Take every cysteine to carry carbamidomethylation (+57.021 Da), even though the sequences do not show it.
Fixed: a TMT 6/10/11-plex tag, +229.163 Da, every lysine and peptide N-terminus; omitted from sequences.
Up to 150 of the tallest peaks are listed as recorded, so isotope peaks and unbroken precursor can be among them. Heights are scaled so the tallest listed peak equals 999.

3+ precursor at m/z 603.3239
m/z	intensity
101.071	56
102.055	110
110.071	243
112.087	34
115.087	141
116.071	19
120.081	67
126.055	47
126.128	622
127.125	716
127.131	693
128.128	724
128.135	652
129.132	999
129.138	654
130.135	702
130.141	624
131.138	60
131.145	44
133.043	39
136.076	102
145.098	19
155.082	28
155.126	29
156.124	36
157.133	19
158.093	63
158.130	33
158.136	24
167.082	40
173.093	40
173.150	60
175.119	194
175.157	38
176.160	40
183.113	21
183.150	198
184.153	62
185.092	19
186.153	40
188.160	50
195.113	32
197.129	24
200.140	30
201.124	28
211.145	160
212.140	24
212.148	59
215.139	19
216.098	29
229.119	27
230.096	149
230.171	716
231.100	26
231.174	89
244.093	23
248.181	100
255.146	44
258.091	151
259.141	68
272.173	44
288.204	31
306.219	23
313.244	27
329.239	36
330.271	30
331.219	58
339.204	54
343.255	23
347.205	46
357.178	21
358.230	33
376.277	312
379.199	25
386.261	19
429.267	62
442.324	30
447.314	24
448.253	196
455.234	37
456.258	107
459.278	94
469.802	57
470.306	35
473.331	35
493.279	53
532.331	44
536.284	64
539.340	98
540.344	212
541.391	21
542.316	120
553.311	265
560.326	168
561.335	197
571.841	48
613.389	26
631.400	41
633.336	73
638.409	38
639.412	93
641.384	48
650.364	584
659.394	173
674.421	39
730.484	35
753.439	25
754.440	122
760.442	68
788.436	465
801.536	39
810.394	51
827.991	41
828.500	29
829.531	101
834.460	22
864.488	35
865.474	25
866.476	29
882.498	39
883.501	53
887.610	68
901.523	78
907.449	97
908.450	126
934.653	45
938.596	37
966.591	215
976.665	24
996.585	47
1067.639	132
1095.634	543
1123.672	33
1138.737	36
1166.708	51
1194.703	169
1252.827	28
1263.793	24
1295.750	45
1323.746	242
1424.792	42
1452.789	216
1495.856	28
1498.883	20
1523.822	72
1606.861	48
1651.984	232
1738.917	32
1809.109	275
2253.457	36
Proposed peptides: {"TQTVELPCPPPSPR": 0.99}
PTMs: only the fixed ones
Monoisotopic mass: 1806.9501 Da
Precursor error: -0.1 ppm
Intensity explained: 57%
Bond coverage: 12 of 13
Protein match: Kelch domain-containing protein 4 (KLHDC4, Q8TBB5)
Protein positions: 51-64
Precursor neutral mass: 1806.950 Da
Explained peaks:
y1 175.119
y2 272.173
y4 456.258
y5 553.311
y6 650.364
y7 810.394
y8 907.449
b1 331.219
b2 459.278
b3 560.326
b4 659.394
b5 788.436
b6 901.523
y1-NH3 158.093
y2-NH3 255.146
y5-NH3 536.284
y6-NH3 633.336
b3-H2O 542.316
b4-H2O 641.384
a3 532.331
a4 631.400
a5 760.442
internal-PPPS 379.199
imm(Q) 101.071
imm(E) 102.055
imm(R-NH3) 112.087
imm(C(cam)) 133.043
intact tag 230.171
reporter ion 126.128
reporter ion 127.125
reporter ion 127.131
reporter ion 128.128
reporter ion 128.135
reporter ion 129.132
reporter ion 129.138
reporter ion 130.135
reporter ion 130.141
reporter ion 131.138
reporter ion 131.145
intact tag isotope 231.174

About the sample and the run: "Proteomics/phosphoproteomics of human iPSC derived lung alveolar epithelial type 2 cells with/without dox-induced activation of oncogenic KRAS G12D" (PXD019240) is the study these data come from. The origin of the sample is Homo sapiens. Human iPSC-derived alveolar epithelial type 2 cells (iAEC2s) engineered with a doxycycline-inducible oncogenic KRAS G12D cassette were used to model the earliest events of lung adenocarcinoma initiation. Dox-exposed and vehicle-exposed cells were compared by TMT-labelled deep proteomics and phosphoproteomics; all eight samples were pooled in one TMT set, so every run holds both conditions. Proteolysis was carried out with trypsin. Instrument | Q Exactive HF-X. Charge deconvolution was applied to those fragments whose charge was readable.